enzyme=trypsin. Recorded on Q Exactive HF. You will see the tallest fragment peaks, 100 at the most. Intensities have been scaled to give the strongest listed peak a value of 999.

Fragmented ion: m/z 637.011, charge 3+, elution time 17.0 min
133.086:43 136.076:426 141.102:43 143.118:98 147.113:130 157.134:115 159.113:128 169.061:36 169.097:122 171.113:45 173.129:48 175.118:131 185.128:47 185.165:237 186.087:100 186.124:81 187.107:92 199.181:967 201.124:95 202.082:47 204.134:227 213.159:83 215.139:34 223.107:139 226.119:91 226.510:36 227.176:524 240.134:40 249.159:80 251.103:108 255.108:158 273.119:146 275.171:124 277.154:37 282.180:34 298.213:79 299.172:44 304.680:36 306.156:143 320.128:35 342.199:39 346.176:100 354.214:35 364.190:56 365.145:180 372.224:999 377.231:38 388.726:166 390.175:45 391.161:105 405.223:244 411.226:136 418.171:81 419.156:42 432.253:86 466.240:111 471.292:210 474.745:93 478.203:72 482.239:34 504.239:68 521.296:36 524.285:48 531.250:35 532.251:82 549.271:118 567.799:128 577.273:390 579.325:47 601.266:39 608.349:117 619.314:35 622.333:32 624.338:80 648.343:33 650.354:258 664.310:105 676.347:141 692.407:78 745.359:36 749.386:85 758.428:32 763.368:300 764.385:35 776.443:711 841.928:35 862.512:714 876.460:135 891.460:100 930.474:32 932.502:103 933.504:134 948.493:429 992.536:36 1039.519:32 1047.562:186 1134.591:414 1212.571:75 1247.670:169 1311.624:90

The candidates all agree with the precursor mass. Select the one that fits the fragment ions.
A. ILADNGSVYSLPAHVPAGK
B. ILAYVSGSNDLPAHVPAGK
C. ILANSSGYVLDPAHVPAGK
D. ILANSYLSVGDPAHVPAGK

Answer: D
Matches (b and y ions) = 12 for A, 12 for B, 14 for C and 22 for D.

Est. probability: 99%
Annotated peaks: 372.224 y4; 199.181 a2; 776.443 y8; 227.176 b2; 948.493 y10; 136.076 imm. Y; 1134.591 y12; 405.223 PAHV internal; 204.134 y2; 471.292 y5; 1047.562 y11; 365.145 NSY internal; 1247.670 y13; 388.726 y8²⁺; 255.108 ANS-H2O internal; 273.119 ANS internal; 306.156 PAH internal; 223.107 SY-CO internal; 147.113 y1; 567.799 y12²⁺; 275.171 y3; 169.097 PA internal; 608.349 y6; 157.134 LA-CO internal; 466.240 y10-NH3²⁺; 251.103 SY internal; 186.087 AN internal; 346.176 SYL-H2O internal; 891.460 y9; 201.124 LS internal; 474.745 y10²⁺; 187.107 y2-NH3; 226.119 PAG internal; 749.386 y15²⁺; 186.124 y2-H2O; 249.159 YL-CO internal; 624.338 y13²⁺; 298.213 b3; 364.190 SYL internal; 173.129 LS-CO internal; 524.285 y11²⁺; 202.082 NS internal; 185.128 LA internal; 299.172 LAN internal; 141.102 PA-CO internal; 277.154 YL internal; 304.680 y6²⁺; 354.214 y4-H2O; 841.928 y17²⁺; 930.474 y10-H2O